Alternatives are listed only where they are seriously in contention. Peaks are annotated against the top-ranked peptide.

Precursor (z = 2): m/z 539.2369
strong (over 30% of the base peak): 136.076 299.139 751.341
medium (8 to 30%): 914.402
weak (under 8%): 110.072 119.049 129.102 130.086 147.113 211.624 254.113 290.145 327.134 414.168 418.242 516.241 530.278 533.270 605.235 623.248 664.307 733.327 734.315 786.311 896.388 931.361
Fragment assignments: 147.113 (y1 +K), 418.242 (y3 +RD), 533.270 (y4 +D), 664.307 (y5 +M), 751.341 (y6 +S), 914.402 (y7 +Y), 327.134 (b2 +YY), 414.168 (b3 +S), 931.361 (b7), 129.102 (y1-H2O), 130.086 (y1-NH3), 516.241 (y4-NH3), 733.327 (y6-H2O), 734.315 (y6-NH3), 896.388 (y7-H2O), 299.139 (a2), 136.076 (Imm-Y)
Rank 1: YYSMDRDK
Confidence in the match: 99%
Next best: none in contention
Modified residues: none; Formula: C46H68N12O16S; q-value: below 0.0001; Neutral mass: 1076.459 Da; Residues whose order the peaks leave open: R6-D7

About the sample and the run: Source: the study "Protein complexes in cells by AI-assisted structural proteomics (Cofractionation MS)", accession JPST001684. Sample origin: Bacillus subtilis subsp. subtilis str. 168. Conditions of this sample: strain: 168. The digestion used trypsin. Note that the instrument was Q Exactive.